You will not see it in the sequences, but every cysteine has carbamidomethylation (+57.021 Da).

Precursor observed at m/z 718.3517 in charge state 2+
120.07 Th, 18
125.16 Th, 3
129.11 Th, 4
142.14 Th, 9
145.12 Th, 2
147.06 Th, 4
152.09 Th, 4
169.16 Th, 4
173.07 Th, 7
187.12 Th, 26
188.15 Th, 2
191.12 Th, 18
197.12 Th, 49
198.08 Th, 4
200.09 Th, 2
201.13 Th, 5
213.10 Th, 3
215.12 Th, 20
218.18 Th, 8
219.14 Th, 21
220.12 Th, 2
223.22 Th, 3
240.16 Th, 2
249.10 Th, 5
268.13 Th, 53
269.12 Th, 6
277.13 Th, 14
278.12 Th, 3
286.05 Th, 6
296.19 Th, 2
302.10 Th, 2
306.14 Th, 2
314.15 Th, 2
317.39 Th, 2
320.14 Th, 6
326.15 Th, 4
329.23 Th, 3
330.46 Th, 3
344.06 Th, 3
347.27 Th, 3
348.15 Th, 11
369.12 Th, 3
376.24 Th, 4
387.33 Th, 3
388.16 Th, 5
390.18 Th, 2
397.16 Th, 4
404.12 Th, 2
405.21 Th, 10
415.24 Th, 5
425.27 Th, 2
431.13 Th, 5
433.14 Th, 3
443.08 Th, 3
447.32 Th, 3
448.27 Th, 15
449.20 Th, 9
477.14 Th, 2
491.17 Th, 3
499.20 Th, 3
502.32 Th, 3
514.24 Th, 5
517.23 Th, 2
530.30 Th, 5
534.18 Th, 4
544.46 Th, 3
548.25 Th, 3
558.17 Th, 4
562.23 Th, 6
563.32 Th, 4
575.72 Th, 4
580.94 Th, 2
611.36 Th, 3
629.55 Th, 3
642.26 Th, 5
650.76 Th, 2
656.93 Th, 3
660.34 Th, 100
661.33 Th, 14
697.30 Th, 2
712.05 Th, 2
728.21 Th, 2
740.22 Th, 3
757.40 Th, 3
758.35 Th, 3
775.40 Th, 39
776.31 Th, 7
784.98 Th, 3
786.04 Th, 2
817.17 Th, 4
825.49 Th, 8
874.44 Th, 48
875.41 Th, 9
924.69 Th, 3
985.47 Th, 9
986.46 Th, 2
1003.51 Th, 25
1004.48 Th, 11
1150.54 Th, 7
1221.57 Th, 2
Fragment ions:
147.06	y1 +K
218.18	y2 +A
347.27	y3 +E
448.27	y4 +T
563.32	y5 +D
660.34	y6 +P
775.40	y7 +D
874.44	y8 +V
1003.51	y9 +E
1150.54	y10 +F
1221.57	y11 +A
611.36	y11^2+
215.12	b2 +LT
562.23	b5 +AFE
129.11	y1-H2O
201.13	y2-NH3
329.23	y3-H2O
642.26	y6-H2O
757.40	y7-H2O
985.47	y9-H2O
197.12	b2-H2O
268.13	b3-H2O
415.24	b4-H2O
187.12	a2
405.21	a4
120.07	imm. F
875.41	y8 13C
1004.48	y9 13C
First choice: LTAFEVDPDTEAK
Confidence: high
Theoretical neutral mass: 1434.6878 Da

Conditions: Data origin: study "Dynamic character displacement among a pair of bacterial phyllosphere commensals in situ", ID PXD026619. The study covers Rhizobium sp. Leaf68 and Sphingomonas sp. Leaf257. Protein cleavage by trypsin. For these measurements the instrument was Orbitrap Fusion and fragmentation was done by HCD. Expect fragment mass errors of up to 0.5 m/z.